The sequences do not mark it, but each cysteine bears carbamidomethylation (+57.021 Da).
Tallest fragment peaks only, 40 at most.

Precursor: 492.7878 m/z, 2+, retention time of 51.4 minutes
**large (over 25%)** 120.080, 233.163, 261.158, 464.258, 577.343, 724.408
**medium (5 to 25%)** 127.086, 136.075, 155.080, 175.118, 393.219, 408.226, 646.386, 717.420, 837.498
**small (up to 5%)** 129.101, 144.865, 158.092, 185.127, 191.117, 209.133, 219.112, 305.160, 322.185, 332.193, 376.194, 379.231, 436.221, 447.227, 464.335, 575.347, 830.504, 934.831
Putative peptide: FLFIAAFR (prob. 99%)
Molecular formula: C51H73N11O9 | Calculated monoisotopic mass: 983.5593 Da | Error: +1.8 ppm | Bonds covered: 7 of 7 | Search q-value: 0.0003 | Neutral mass: 983.561 Da | Order taken from the database: none
Assignments:
724.408 y6
120.080 imm. F
233.163 a2
577.343 y5
464.258 y4
261.158 b2
175.118 y1
837.498 y7
393.219 y3
408.226 b3
305.160 y2-NH3
332.193 FIA internal
376.194 y3-NH3
322.185 y2
447.227 y4-NH3
185.127 IA internal
191.117 AF-CO internal
219.112 AF internal
158.092 y1-NH3

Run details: Enzymatic digestion was performed using trypsin. The instrument in this experiment was Orbitrap Exploris 480; ions were fragmented by HCD.